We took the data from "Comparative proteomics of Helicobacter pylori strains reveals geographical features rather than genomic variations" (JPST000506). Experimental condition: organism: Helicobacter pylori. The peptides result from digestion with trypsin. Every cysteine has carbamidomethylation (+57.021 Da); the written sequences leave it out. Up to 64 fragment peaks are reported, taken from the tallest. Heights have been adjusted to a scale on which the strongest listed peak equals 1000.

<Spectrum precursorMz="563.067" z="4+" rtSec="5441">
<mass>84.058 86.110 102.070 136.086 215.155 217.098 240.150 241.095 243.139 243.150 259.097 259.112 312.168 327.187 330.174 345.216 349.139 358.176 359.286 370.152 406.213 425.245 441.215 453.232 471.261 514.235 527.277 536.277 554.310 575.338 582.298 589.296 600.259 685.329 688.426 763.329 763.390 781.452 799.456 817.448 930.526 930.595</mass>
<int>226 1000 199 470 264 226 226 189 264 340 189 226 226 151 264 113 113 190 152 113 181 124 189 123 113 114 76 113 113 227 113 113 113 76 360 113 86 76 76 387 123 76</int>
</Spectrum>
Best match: EEVLEYIGSLSVLELSELVK
Est. probability: 0.90
Other possibilities: n/a
Mods: none | Explained intensity: 25% | Backbone bonds with an ion: 7 of 19 | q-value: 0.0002 | Protein: Large ribosomal subunit protein bL12 (rplL, P55834) | Organism: Helicobacter pylori | Observed mass: 2248.239 Da | Order not fixed by the main ion series: V3-L4, E5-Y6, I7-V12, S16-K20
Fragment ions:
y7 817.448
y6 688.426
a3 330.174
y5 575.338
b2 259.097
b4-18 453.232
y8 930.526
b4 471.261
b5-18 582.298
b6 763.329
y7-18 799.456